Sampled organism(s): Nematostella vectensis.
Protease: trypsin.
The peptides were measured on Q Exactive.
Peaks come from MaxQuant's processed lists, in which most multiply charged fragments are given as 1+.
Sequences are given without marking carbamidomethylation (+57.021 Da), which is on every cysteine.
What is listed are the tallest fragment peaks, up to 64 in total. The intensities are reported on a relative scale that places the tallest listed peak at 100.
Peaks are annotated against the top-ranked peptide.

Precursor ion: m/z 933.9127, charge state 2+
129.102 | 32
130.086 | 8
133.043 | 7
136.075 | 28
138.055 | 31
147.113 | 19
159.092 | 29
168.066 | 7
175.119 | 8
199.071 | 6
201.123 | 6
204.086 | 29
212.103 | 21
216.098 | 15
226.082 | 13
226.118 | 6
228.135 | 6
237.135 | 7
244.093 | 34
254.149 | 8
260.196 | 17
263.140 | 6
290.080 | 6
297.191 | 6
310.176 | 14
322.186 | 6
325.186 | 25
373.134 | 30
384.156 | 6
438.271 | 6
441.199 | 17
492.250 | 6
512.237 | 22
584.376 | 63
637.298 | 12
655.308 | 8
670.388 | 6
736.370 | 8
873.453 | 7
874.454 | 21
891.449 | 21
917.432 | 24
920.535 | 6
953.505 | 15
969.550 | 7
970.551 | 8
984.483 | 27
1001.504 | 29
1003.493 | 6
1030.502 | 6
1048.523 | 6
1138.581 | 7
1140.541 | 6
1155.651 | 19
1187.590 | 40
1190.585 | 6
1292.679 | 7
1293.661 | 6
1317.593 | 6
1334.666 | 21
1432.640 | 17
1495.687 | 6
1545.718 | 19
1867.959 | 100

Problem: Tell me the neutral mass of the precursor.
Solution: First m/z − 1.00728, then × 2: 1865.811 Da.

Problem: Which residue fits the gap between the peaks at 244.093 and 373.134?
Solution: The peaks are 129.041 apart, matching glutamate (E) with residue mass 129.043.

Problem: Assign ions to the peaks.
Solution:
- y1 +K, 147.113
- y2 +I, 260.196
- y5 +PNL, 584.376
- y7 +CE, 873.453
- y8 +Q, 1001.504
- y9 +W, 1187.590
- y10 +F, 1334.666
- b2 +NE, 244.093
- b3 +E, 373.134
- y1-H2O, 129.102
- y1-NH3, 130.086
- y8-NH3, 984.483
- y8-H2O^2+, 492.250
- b2-H2O, 226.082
- a2, 216.098
- PNL internal, 325.186
- PNLI internal, 438.271
- imm. C(cam), 133.043
- imm. W, 159.092

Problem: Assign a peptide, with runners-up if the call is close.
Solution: NEECFWQCEPNLIK (prob. 99%)

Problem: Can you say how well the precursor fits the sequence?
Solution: Taking 933.9111 as the calculated m/z, the error equals +1.7 ppm.

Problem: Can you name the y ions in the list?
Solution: y1, y2, y5, y7, y8, y9 and y10.